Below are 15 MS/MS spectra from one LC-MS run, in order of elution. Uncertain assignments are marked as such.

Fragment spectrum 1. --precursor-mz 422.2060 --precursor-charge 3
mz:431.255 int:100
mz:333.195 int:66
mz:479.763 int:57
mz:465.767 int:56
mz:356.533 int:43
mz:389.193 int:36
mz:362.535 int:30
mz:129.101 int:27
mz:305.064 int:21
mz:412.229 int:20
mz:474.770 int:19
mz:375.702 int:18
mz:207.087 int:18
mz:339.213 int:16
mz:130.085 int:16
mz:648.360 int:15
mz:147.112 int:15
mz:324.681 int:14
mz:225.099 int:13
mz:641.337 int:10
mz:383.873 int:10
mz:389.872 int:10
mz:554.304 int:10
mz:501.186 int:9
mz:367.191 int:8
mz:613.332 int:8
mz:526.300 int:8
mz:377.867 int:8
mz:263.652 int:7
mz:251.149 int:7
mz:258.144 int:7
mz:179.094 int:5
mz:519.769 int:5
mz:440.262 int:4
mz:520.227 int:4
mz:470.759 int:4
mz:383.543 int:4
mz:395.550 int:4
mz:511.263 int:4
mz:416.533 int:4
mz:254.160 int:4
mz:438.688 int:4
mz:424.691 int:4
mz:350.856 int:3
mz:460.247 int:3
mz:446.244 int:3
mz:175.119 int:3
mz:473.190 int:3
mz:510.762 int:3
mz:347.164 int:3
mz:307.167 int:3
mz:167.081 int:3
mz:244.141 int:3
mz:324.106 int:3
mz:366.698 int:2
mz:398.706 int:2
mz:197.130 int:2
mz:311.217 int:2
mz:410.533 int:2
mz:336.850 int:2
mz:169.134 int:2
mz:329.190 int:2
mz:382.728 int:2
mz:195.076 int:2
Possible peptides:
1) RS(ph)LTNSHLEK (confidence 80%)
2) RSLT(ph)NSHLEK (confidence 20%)
Annotated peaks under the best match:
- y1-18, 129.101
- y1-17, 130.085
- y1, 147.112
- y2-18, 258.144
- y4^2+, 263.652
- y5^2+, 307.167
- b2, 324.106
- b3-98, 339.213
- precursor-17^3+, 416.533
- b7^2+, 438.688
- b4-98, 440.262
- b8-98^2+, 446.244
- b9-98^2+, 510.762
- b9-98^2+ 13C, 511.263
- b4-18, 520.227
- y4, 526.300
- b5-98, 554.304
- y5, 613.332
- b6-98, 641.337

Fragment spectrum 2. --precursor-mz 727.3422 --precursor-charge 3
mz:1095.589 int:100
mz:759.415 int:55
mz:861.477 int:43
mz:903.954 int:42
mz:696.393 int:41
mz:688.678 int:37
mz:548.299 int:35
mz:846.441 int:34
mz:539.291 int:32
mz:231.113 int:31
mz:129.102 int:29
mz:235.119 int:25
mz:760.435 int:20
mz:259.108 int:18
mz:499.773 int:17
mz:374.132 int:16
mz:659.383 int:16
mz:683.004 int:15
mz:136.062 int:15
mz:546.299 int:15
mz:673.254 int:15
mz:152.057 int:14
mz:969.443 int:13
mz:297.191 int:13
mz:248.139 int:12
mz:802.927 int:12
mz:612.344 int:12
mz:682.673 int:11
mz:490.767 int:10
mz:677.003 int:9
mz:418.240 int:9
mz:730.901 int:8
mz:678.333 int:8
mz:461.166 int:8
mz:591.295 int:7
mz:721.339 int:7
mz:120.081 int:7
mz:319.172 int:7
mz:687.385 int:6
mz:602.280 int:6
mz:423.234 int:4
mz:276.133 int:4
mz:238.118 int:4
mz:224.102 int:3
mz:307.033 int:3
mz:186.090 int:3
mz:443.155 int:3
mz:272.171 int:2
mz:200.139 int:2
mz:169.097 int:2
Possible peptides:
1) QFDSSGS(ph)PAKPHTTLQVSGR (confidence 99%)
Annotated peaks:
- Imm-F, 120.081
- internal-PA, 169.097
- internal-AK, 200.139
- internal-PH, 235.119
- a2, 248.139
- b2-17, 259.108
- b2, 276.133
- internal-PAK, 297.191
- y3, 319.172
- b3-17, 374.132
- y4, 418.240
- b4-17, 461.166
- y9-18^2+, 490.767
- y9^2+, 499.773
- y10-18^2+, 539.291
- y5, 546.299
- y10^2+, 548.299
- y11^2+, 612.344
- y6, 659.383
- y13-18^2+, 687.385
- y13^2+, 696.393
- precursor-18^3+, 721.339
- y14-98^2+, 730.901
- y15-98^2+, 759.415
- y7, 760.435
- y16-98^2+, 802.927
- y17-98^2+, 846.441
- y8, 861.477
- y18-98^2+, 903.954
- y10, 1095.589

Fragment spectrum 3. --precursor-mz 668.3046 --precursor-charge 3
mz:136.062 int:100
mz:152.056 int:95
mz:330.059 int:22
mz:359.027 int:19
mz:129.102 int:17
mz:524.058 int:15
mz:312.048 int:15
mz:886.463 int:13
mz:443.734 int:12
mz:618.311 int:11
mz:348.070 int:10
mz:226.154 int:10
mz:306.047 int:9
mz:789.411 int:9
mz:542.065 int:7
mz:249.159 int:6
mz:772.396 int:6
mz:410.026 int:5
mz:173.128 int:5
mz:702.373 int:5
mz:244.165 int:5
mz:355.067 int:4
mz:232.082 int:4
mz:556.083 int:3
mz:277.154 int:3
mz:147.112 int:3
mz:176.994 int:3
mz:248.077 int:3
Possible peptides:
1) KY(ph)SEVDDSLPSGGEKPSK (confidence 25%)
2) KYSEVDDS(ph)LPSGGEKPSK (confidence 20%)
3) KYS(ph)EVDDSLPSGGEKPSK (confidence 15%)
Annotated peaks under the best match:
- y1-18, 129.102
- y1, 147.112
- y9^2+, 443.734
- y7, 702.373
- y8, 789.411
- y9, 886.463

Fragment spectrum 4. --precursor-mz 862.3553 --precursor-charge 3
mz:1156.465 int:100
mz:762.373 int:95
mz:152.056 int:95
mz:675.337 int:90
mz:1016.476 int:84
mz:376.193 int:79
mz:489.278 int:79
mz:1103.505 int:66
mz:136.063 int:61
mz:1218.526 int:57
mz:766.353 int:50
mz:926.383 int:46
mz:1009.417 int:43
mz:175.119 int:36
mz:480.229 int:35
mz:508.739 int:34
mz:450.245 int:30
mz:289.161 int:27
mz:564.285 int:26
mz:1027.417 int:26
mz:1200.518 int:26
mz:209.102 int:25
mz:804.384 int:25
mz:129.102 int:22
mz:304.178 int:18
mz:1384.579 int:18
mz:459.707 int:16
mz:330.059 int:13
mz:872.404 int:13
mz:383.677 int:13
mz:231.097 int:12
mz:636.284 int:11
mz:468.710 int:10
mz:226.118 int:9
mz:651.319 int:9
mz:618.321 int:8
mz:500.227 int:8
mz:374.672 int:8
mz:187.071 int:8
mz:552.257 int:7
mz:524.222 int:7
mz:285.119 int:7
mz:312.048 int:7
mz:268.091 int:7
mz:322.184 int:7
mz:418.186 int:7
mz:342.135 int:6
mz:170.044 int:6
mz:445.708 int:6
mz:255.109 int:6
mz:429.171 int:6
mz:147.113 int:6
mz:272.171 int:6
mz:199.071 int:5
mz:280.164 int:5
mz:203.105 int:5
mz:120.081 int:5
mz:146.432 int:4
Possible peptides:
1) HALQNSDC(cam)TELDSGS(ph)QSGELSNR (confidence 98%)
Annotated peaks:
- y1, 175.119
- internal-GE, 187.071
- b2, 209.102
- internal-TE, 231.097
- y2, 289.161
- b3-18, 304.178
- b3, 322.184
- b7-18^2+, 374.672
- y3, 376.193
- b7^2+, 383.677
- b4, 450.245
- y9-98^2+, 480.229
- y4, 489.278
- y10-98^2+, 508.739
- y11-98^2+, 552.257
- b5, 564.285
- y5, 618.321
- b6, 651.319
- y6, 675.337
- y7, 762.373
- b7, 766.353
- b8, 926.383
- b9-18, 1009.417
- y10-98, 1016.476
- b9, 1027.417
- y11-98, 1103.505
- b10, 1156.465
- y12-98, 1218.526
- b12, 1384.579

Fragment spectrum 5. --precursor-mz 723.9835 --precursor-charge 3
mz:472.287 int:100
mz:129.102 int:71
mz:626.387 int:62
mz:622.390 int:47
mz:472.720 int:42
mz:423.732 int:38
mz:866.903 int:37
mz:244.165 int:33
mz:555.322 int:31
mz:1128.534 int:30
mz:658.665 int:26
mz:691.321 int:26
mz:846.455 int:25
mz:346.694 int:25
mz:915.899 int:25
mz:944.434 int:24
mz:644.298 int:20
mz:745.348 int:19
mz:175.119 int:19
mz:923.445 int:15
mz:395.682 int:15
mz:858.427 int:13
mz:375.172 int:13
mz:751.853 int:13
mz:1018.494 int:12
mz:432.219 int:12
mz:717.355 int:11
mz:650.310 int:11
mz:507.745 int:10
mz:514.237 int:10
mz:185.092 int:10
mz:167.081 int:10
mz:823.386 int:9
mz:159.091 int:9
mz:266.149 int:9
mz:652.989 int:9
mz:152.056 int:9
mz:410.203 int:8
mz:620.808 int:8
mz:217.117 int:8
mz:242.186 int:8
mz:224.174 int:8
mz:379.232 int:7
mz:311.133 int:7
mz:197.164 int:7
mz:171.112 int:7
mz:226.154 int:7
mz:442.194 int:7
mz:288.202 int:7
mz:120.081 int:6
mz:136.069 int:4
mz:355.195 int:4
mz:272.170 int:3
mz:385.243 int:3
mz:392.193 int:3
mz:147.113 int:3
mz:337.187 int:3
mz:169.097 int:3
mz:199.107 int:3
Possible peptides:
1) KLSSWDQAET(ph)PGHT(ph)PSLR (confidence 90%)
Annotated peaks:
- Imm-W, 159.091
- internal-PS-18, 167.081
- y1, 175.119
- internal-PS, 185.092
- b2-18, 224.174
- b2, 242.186
- y2, 288.202
- y6-98^2+, 346.694
- y6^2+, 395.682
- y8-98^2+, 423.732
- y4, 472.287
- y8^2+, 472.720
- y5-98, 555.322
- precursor-98^3+, 691.321
- b6, 717.355
- y8-98, 846.455
- y16-98^2+, 915.899
- y8, 944.434
- b10-98, 1128.534

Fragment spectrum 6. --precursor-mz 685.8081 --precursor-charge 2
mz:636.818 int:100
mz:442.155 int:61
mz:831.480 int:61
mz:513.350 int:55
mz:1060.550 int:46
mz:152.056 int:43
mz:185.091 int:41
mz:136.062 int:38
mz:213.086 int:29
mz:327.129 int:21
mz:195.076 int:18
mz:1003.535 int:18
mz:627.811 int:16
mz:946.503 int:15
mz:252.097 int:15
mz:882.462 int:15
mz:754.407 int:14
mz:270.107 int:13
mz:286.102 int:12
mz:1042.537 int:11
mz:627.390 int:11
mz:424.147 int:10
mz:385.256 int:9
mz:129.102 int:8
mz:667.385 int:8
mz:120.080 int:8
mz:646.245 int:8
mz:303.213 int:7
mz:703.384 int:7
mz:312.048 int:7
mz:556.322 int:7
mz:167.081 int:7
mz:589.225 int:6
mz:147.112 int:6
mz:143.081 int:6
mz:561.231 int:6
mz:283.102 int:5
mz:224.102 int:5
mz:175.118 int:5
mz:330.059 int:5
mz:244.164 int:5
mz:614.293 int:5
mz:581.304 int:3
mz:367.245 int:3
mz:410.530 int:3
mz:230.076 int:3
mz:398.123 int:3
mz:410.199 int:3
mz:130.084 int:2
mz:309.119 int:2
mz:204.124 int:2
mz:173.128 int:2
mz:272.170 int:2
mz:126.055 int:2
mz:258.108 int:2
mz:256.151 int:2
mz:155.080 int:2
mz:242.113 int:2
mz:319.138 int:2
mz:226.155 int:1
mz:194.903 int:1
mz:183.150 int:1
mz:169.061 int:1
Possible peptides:
1) (ac)-S(ph)TGGDFGNPLRK (confidence 95%)
2) (ac)-ST(ph)GGDFGNPLRK (confidence 5%)
Annotated peaks under the best match:
- Imm-F, 120.080
- y1-18, 129.102
- y1-17, 130.084
- y1, 147.112
- b2-98, 213.086
- internal-GGD, 230.076
- b3-98, 270.107
- y2, 303.213
- internal-FGN, 319.138
- b4-98, 327.129
- internal-PLR, 367.245
- b5-98, 442.155
- y4, 513.350
- y11^2+, 581.304
- b6-98, 589.225
- y5, 627.390
- precursor-98^2+, 636.818
- b7-98, 646.245
- y6-17, 667.385
- y7, 831.480
- y8, 946.503
- y9, 1003.535
- y10-18, 1042.537
- y10, 1060.550

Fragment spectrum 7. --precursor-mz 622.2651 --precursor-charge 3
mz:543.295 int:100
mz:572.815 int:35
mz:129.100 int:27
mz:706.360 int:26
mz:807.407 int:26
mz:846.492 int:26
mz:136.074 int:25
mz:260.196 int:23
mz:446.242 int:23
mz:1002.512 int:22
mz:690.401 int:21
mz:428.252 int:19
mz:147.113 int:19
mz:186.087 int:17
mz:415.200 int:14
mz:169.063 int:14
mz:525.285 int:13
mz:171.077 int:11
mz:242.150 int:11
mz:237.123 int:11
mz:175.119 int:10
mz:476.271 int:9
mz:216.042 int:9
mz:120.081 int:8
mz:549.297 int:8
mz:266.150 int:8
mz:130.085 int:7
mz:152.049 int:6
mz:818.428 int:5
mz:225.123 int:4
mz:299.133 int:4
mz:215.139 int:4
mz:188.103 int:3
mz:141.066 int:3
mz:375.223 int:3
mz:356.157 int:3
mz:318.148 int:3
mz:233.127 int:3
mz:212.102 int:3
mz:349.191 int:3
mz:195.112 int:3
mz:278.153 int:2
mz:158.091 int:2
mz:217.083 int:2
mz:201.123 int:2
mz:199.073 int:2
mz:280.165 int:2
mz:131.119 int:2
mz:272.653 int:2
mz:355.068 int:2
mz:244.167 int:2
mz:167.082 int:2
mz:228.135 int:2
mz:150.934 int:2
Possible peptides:
1) GQES(ph)EYGNITYPPAMK (confidence 70%)
2) GQESEY(ph)GNITYPPAMK (confidence 25%)
Annotated peaks under the best match:
- y1-18, 129.100
- y1-17, 130.085
- Imm-Y, 136.074
- y1, 147.113
- a2, 158.091
- b2-17, 169.063
- b2, 186.087
- internal-PP, 195.112
- internal-IT, 215.139
- internal-NI, 228.135
- internal-PPA, 266.150
- y2, 278.153
- y3, 349.191
- y4, 446.242
- y5, 543.295
- y6, 706.360
- y7, 807.407

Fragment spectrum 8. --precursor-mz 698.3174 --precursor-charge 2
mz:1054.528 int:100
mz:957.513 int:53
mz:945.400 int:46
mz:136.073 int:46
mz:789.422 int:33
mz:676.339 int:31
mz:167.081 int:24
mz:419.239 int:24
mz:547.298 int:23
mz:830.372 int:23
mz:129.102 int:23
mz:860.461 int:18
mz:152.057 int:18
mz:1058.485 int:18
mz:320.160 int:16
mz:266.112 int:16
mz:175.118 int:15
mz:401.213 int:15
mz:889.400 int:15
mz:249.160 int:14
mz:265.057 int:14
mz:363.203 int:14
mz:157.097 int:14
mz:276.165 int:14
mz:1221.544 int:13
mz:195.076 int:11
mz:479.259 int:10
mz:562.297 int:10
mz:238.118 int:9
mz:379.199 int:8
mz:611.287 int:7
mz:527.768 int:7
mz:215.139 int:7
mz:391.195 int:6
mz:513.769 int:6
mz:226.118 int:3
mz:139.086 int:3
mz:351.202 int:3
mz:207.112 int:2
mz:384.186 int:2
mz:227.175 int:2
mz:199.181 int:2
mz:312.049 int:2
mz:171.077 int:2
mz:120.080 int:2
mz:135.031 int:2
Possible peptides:
1) SSPS(ph)PALEQPFR (confidence 99%)
Annotated peaks:
- Imm-F, 120.080
- y1, 175.118
- y3, 419.239
- y8^2+, 479.259
- y9-98^2+, 513.769
- y4, 547.298
- y10-98^2+, 562.297
- y10^2+, 611.287
- y5, 676.339
- y6, 789.422
- y7, 860.461
- y8, 957.513

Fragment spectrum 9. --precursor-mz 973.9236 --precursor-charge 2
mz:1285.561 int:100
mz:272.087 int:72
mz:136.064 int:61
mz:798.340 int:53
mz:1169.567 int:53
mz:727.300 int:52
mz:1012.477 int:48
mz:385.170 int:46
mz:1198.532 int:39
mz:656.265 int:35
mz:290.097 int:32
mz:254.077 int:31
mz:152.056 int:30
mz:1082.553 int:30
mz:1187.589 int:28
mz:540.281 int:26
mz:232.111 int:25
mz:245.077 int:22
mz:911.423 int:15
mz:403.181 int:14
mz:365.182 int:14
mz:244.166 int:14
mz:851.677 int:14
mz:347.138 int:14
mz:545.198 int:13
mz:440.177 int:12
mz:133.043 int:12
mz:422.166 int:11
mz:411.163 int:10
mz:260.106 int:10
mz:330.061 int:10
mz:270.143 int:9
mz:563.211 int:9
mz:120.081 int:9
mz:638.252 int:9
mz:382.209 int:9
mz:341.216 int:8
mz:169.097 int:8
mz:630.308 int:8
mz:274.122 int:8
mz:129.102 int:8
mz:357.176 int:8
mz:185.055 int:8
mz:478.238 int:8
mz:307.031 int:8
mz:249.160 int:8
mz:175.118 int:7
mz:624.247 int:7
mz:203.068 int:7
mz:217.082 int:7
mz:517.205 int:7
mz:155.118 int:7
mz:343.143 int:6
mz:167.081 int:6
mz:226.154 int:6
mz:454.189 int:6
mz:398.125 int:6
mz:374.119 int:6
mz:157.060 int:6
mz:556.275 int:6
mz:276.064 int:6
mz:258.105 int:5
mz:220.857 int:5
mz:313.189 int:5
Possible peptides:
1) DSSLC(cam)VSGETLAAGTSS(ph)PK (confidence 98%)
Annotated peaks:
- y1-18, 129.102
- Imm-C(cam), 133.043
- b2-18, 185.055
- b2, 203.068
- y2-18, 226.154
- internal-C(cam)V-28, 232.111
- y2, 244.166
- internal-C(cam)V, 260.106
- b3-18, 272.087
- internal-LC(cam), 274.122
- b3, 290.097
- y3-98, 313.189
- internal-C(cam)VS, 347.138
- b4-18, 385.170
- b4, 403.181
- y3, 411.163
- b5-18, 545.198
- b5, 563.211
- y6-18, 638.252
- y6, 656.265
- y7, 727.300
- y8, 798.340
- y9, 911.423
- y10, 1012.477
- y13-98, 1187.589
- y12, 1198.532
- y13, 1285.561

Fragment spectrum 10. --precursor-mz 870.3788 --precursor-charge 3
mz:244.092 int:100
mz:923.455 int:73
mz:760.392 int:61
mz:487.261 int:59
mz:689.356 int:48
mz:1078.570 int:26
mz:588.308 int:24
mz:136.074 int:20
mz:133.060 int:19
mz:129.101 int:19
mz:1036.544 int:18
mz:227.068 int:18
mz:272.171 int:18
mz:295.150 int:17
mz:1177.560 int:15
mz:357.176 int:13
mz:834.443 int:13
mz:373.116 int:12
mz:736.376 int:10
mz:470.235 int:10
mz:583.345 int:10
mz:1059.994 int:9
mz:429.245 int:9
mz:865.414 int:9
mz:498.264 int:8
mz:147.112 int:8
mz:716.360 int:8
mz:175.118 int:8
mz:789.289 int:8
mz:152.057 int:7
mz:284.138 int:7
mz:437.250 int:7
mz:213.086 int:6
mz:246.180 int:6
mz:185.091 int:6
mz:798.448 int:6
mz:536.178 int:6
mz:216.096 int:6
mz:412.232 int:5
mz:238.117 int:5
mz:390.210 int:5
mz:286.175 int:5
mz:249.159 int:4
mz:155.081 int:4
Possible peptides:
1) DQLPDC(cam)YSTT(ph)PGGTLYATTPGGTR (confidence 75%)
2) DQLPDC(cam)YSTTPGGT(ph)LYATTPGGTR (confidence 5%)
Annotated peaks under the best match:
- Imm-Y, 136.074
- internal-PG, 155.081
- y1, 175.118
- internal-PD-28, 185.091
- internal-PD, 213.086
- a2, 216.096
- b2-17, 227.068
- b2, 244.092
- b3, 357.176
- internal-PDC(cam), 373.116
- y4, 390.210
- y5-17, 470.235
- y5, 487.261
- internal-PDC(cam)Y, 536.178
- y6, 588.308
- y7, 689.356
- y15-98^2+, 716.360
- y8, 760.392
- y9, 923.455
- y10, 1036.544

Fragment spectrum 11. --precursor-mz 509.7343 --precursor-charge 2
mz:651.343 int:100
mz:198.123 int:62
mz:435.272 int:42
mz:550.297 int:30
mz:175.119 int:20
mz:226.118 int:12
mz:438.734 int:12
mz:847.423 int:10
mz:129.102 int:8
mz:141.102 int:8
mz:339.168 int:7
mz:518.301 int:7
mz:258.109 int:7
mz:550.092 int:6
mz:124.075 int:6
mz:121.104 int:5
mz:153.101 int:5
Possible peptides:
1) TS(ph)VTDFLR (confidence 60%)
2) T(ph)SVTDFLR (confidence 40%)
Annotated peaks under the best match:
- y1, 175.119
- y3, 435.272
- y4, 550.297
- y5, 651.343

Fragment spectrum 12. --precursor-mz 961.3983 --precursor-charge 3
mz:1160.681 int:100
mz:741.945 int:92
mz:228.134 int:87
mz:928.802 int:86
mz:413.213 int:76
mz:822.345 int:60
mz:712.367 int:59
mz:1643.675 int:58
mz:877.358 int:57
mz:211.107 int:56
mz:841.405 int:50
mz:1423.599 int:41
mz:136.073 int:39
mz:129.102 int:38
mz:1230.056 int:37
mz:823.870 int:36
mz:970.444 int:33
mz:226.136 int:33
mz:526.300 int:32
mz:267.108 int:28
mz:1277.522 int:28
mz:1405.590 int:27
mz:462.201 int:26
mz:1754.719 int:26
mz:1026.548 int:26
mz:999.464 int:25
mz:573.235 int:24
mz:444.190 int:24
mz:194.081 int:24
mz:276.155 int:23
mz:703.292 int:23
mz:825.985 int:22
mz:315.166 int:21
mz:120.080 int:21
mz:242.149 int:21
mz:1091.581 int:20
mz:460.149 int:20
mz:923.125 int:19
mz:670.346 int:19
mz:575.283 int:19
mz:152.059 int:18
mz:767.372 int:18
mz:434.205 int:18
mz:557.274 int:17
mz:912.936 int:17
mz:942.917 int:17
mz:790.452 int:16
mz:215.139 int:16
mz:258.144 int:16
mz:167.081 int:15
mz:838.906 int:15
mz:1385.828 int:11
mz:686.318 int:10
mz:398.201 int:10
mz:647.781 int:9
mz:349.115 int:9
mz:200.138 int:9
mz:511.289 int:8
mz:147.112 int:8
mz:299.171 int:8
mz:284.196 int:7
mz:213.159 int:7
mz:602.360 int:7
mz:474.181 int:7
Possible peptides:
1) VQSGM(ox)GLILQGYES(ph)GS(ph)EEEGEIHEK (confidence 40%)
2) VQSGM(ox)GLILQGY(ph)ES(ph)GSEEEGEIHEK (confidence 25%)
3) VQSGM(ox)GLILQGY(ph)ESGS(ph)EEEGEIHEK (confidence 20%)
Annotated peaks under the best match:
- y1-18, 129.102
- Imm-Y, 136.073
- y1, 147.112
- a2, 200.138
- b2-17, 211.107
- b2, 228.134
- y2-18, 258.144
- y2, 276.155
- internal-GLI, 284.196
- internal-LQG, 299.171
- b3, 315.166
- internal-SGM(ox)G, 349.115
- y3, 413.213
- y4, 526.300
- y6, 712.367
- y7, 841.405
- y8, 970.444

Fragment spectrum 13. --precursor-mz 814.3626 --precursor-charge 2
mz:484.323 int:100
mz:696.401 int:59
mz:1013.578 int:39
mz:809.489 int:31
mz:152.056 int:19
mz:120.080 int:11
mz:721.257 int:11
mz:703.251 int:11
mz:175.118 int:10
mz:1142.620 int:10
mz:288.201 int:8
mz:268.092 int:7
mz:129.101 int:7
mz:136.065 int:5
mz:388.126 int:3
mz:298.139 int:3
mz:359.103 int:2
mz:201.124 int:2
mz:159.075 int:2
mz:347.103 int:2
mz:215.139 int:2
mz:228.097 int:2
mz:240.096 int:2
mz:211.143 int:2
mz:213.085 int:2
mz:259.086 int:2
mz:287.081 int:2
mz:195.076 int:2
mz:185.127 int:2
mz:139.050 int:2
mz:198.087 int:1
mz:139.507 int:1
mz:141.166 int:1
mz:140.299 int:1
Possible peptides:
1) TGS(ph)C(cam)EGFLPDPVLR (confidence 95%)
Annotated peaks:
- Imm-F, 120.080
- b2, 159.075
- y1, 175.118
- internal-LP, 211.143
- internal-PD, 213.085
- b3-98, 228.097
- y2, 288.201
- internal-C(cam)EG, 347.103
- b4-98, 388.126
- y4, 484.323
- y6, 696.401
- b7-98, 721.257
- y7, 809.489
- y9, 1013.578
- y10, 1142.620

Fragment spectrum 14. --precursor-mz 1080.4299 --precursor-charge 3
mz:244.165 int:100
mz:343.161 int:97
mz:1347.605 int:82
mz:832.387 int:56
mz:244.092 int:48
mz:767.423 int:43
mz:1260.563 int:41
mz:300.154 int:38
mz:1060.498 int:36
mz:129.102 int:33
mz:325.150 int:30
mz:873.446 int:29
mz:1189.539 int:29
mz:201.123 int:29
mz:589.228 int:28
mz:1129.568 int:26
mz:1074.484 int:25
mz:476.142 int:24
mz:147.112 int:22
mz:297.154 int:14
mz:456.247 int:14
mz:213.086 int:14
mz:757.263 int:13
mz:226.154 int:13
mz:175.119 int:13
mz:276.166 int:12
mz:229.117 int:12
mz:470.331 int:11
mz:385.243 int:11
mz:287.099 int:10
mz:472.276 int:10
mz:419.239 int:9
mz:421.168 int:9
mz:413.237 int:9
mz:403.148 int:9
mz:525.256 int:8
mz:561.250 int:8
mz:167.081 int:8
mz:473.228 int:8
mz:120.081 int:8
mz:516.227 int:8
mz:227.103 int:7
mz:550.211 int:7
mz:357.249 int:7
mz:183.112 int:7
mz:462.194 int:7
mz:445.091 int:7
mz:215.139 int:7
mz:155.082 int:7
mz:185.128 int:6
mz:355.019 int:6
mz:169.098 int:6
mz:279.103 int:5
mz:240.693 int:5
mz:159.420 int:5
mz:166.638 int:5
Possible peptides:
1) ENVISS(ph)S(ph)PEDSGMGNDISAEDIC(cam)AEDIPK (confidence 30%)
2) ENVISSS(ph)PEDS(ph)GMGNDISAEDIC(cam)AEDIPK (confidence 25%)
3) ENVIS(ph)SS(ph)PEDSGMGNDISAEDIC(cam)AEDIPK (confidence 20%)
4) ENVISS(ph)SPEDS(ph)GMGNDISAEDIC(cam)AEDIPK (confidence 5%)
Annotated peaks under the best match:
- y1-18, 129.102
- y1, 147.112
- internal-IS-18, 183.112
- internal-IS, 201.123
- y2-18, 226.154
- internal-PE, 227.103
- internal-DI, 229.117
- b2, 244.092
- y2, 244.165
- internal-GND, 287.099
- b3-18, 325.150
- b3, 343.161
- y3, 357.249
- internal-SAED, 403.148
- b4, 456.247
- y4, 472.276
- internal-C(cam)AED, 476.142
- y7, 832.387
- y9, 1060.498
- y10, 1189.539
- y12, 1347.605

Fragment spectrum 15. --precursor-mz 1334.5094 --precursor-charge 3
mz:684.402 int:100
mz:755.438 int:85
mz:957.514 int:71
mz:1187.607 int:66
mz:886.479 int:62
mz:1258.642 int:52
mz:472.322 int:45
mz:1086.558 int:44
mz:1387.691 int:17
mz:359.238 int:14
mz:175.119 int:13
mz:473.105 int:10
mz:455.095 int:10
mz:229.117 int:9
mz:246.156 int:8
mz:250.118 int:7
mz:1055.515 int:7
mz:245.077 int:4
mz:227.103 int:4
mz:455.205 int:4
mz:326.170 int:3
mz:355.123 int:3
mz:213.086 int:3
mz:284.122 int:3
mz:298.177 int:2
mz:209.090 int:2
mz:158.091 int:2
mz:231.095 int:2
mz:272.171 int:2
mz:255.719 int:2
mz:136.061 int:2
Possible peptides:
1) IDEPST(ph)PYHSMMGDDEDAC(cam)S(ph)DTEATEAMAPDILAR (confidence 15%)
2) IDEPS(ph)T(ph)PYHSMMGDDEDAC(cam)SDTEATEAMAPDILAR (confidence 15%)
3) IDEPST(ph)PYHS(ph)MMGDDEDAC(cam)SDTEATEAMAPDILAR (confidence 15%)
4) IDEPS(ph)TPYHSMMGDDEDAC(cam)S(ph)DTEATEAMAPDILAR (confidence 10%)
Annotated peaks under the best match:
- y1-17, 158.091
- y1, 175.119
- internal-EP-18, 209.090
- internal-PD, 213.086
- internal-EP, 227.103
- b2, 229.117
- internal-TE, 231.095
- internal-DE, 245.077
- y2, 246.156
- internal-APD, 284.122
- internal-PDI, 326.170
- y3, 359.238
- y4, 472.322
- y6, 684.402
- y7, 755.438
- y8, 886.479
- y9, 957.514
- y10, 1086.558
- y11, 1187.607
- y12, 1258.642
- y13, 1387.691

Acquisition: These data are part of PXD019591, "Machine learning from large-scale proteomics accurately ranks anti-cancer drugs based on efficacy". Sample source (organism): Homo sapiens. Proteomic and phosphoproteomic profiling of a panel of AML, esophageal and hepatocellular carcinoma cell lines, each grown in three independent cultures, to train a machine learning model that ranks anti-cancer drugs by efficacy. Runs are basal profiles without drug treatment. The sample: material: cancer cell line. The protein sample was treated with trypsin for digestion. The mass spectrometer used for acquisition was Q Exactive Plus.